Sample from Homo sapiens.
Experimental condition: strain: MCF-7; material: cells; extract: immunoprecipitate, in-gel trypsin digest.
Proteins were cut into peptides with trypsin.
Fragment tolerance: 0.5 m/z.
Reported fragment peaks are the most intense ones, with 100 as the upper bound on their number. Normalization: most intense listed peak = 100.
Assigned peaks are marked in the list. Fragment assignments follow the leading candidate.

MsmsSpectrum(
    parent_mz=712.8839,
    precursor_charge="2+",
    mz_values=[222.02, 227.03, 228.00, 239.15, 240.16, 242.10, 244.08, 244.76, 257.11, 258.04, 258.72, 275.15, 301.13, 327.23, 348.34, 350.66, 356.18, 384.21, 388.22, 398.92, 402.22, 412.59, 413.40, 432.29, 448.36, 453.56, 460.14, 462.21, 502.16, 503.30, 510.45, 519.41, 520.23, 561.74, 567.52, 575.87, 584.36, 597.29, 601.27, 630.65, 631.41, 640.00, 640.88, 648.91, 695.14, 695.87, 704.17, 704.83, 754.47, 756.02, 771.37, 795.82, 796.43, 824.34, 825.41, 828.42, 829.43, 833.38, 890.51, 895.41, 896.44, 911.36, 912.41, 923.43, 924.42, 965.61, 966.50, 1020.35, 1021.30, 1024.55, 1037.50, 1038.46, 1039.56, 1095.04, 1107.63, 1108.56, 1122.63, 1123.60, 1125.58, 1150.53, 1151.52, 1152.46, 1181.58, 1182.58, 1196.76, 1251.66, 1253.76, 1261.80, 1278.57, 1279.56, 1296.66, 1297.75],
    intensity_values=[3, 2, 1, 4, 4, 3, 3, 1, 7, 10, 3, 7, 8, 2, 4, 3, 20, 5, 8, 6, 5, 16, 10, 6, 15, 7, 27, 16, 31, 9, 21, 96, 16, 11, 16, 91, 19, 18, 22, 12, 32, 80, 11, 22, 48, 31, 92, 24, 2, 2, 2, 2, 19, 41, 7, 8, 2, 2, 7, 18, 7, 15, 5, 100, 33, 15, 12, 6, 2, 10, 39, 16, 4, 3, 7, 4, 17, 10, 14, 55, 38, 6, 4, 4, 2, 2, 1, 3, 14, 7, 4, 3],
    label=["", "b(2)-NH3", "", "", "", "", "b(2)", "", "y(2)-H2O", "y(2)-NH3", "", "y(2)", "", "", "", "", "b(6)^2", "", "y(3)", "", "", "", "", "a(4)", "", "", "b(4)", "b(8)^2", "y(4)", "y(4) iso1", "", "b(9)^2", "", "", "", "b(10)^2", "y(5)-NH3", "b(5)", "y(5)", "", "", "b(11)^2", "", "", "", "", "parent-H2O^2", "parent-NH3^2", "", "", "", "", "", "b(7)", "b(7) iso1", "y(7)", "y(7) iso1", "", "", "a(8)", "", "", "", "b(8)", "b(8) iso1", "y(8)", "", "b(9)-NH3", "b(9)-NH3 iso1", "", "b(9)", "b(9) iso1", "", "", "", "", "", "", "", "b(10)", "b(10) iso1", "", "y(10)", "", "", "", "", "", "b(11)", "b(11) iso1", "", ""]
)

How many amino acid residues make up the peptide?
It contains 12 residues.

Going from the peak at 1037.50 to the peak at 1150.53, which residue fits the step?
A gap of 113.03 fits leucine or isoleucine (L/I), residue mass 113.08.

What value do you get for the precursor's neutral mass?
By the relation M = (m/z − 1.00728) × 2, M is 1423.753 Da.

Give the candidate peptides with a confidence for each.
- SRSEHNLVNIQK (confidence 0.99)

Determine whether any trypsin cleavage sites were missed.
Total missed: 1 (after R2).

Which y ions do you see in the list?
y2, y3, y4, y5, y7, y8 and y10.

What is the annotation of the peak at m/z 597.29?
m/z 597.29 is due to b(5), that is, the first 5 residues (SRSEH), charge 1+.

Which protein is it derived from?
SAGA-associated factor 29 (SGF29, Q96ES7), residues 29 to 40.